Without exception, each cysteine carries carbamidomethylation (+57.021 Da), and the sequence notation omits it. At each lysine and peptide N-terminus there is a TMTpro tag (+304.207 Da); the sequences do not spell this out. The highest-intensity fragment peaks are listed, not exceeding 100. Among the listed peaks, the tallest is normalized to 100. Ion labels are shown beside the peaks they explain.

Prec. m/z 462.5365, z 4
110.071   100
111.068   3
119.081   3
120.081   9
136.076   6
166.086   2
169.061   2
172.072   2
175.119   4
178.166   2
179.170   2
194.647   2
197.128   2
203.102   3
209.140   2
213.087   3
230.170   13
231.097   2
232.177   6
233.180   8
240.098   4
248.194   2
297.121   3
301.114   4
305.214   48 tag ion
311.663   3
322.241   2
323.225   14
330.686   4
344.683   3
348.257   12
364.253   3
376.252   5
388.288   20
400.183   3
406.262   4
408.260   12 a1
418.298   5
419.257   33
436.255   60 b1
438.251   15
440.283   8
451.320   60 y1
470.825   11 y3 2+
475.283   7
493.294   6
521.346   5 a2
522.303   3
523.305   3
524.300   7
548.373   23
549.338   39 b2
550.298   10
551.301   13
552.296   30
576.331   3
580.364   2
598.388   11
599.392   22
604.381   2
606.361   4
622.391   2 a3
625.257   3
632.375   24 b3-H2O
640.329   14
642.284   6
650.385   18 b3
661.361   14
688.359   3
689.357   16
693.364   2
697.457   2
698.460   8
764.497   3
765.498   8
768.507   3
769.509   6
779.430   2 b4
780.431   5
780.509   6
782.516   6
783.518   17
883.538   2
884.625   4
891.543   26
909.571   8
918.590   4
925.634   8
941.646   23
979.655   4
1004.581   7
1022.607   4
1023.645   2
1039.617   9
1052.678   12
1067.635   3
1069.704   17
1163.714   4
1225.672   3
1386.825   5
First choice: MLTEQGKK
Conf.: almost certain, 99%
Formula: C63[13C]21H146N14[15N]6O22S; Calculated mass: 1846.1168 Da; Backbone bonds with an ion: 6 of 7; Protein's organism: Rattus norvegicus

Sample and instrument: The analysed material came from Rattus norvegicus. Sample conditions: material: hippocampus; time: aged (70 weeks old at start); tmt mix: ethanol gavage and water gavage rats; fraction: 15. Proteolysis was carried out with trypsin. Measurements were performed with Q Exactive HF as the instrument.